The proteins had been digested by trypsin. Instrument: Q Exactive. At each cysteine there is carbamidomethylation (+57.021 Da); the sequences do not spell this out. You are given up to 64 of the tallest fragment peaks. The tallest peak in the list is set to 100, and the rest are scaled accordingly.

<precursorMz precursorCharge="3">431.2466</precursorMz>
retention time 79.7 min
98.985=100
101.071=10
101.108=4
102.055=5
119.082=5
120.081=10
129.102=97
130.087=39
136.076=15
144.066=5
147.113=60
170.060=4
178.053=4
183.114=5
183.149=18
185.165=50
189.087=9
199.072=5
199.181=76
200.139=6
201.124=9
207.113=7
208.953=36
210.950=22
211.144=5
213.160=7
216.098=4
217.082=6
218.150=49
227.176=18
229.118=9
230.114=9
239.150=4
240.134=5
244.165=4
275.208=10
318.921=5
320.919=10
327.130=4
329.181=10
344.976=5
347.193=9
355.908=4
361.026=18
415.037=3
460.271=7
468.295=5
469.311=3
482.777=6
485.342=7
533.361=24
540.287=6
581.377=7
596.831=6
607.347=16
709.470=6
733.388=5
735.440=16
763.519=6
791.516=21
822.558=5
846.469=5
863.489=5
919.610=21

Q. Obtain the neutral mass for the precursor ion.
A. 1290.718 Da, i.e. (m/z − 1.00728) × 3.

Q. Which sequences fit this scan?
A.
* VLDTQKFLEAK (99%)

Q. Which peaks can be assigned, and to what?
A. 129.102 [y1-H2O]; 147.113 [y1]; 185.165 [a2]; 218.150 [y2]; 130.087 [y1-NH3]; 735.440 [y6]; 607.347 [y5]; 101.071 [imm Q]; 329.181 [y3-H2O]; 120.081 [imm F]; 347.193 [y3]; 201.124 [y2-NH3]; 213.160 [b2]; 200.139 [y2-H2O]; 482.777 [y8²⁺]; 540.287 [y9²⁺]; 596.831 [y10²⁺]; 846.469 [y7-NH3]; 102.055 [imm E]; 101.108 [imm K]

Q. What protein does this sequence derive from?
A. Uncharacterized protein (LtaPh_1803300, A0A640KDG8, Leishmania tarentolae), residues 75 to 85.

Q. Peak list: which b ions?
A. b2.

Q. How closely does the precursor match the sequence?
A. Compared with the calculated m/z (431.2467), the error amounts to -0.3 ppm.